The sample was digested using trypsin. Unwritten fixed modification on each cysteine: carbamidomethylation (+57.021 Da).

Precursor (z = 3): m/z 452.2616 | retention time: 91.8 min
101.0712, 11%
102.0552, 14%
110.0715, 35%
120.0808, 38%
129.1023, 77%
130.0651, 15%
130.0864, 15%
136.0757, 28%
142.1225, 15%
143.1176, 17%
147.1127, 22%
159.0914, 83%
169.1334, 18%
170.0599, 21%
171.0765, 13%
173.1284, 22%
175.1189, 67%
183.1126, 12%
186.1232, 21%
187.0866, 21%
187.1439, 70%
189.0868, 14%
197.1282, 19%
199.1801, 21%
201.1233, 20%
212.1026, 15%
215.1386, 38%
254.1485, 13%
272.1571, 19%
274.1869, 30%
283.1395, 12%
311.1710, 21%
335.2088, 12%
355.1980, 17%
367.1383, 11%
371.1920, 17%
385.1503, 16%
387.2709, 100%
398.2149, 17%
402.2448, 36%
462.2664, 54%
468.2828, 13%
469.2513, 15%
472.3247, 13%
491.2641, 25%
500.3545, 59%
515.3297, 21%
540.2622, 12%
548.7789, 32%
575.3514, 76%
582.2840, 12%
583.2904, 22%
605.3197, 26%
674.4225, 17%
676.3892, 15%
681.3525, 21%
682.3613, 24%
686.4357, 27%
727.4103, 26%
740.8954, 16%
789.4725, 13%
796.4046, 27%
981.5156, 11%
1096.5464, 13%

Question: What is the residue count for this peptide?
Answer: A total of 12 residues.

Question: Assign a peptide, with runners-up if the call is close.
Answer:
* LEQPNVVISLSR (secure)

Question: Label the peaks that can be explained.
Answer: 101.07 = imm. Q, 102.06 = imm. E, 175.12 = y1, 215.14 = a2, 371.19 = b3, 462.27 = y4, 575.35 = y5, 582.28 = b5, 674.42 = y6, 681.35 = b6